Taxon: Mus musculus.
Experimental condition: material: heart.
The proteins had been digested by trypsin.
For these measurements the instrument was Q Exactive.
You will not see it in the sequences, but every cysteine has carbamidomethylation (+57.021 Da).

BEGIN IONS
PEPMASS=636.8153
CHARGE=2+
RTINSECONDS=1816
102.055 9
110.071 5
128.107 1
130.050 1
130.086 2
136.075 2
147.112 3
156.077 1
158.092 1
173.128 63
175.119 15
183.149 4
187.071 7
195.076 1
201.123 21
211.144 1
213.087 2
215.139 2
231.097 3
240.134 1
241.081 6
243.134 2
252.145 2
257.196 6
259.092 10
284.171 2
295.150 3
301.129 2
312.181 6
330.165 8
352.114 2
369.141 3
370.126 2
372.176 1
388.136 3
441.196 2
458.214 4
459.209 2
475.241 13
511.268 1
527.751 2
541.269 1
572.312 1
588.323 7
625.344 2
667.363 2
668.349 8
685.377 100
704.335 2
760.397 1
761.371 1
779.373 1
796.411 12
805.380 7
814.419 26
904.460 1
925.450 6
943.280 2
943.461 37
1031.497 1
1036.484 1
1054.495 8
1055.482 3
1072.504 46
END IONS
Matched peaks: 175.119 = y1 +R, 475.241 = y3 +YH, 588.323 = y4 +I, 685.377 = y5 +P, 814.419 = y6 +E, 943.461 = y7 +E, 1072.504 = y8 +E, 201.123 = b2 +SL, 330.165 = b3 +E, 459.209 = b4 +E, 158.092 = y1-NH3, 295.150 = y2-NH3, 458.214 = y3-NH3, 668.349 = y5-NH3, 796.411 = y6-H2O, 925.450 = y7-H2O, 1054.495 = y8-H2O, 1055.482 = y8-NH3, 527.751 = y8-H2O²⁺, 441.196 = b4-H2O, 173.128 = a2, 183.149 = PI-CO internal, 211.144 = PI internal, 215.139 = LE-CO internal, 231.097 = EE-CO internal, 241.081 = EE-H2O internal, 243.134 = LE internal, 259.092 = EE internal, 301.129 = YH internal, 370.126 = EEE-H2O internal, 372.176 = LEE internal, 388.136 = EEE internal, 511.268 = PIYH internal, 102.055 = Imm-E, 110.071 = Imm-H, 136.075 = Imm-Y
Best hit: SLEEEPIYHR
How sure: firm
Modified residues: none
Formula: C56H85N15O19
Calculated mass: 1271.6146 Da
Error: +1.1 ppm
Matched intensity: 87%
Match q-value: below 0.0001
Taxon: Mus musculus
Observed mass: 1271.616 Da
Order not fixed by the main ion series: S1-L2, Y8-H9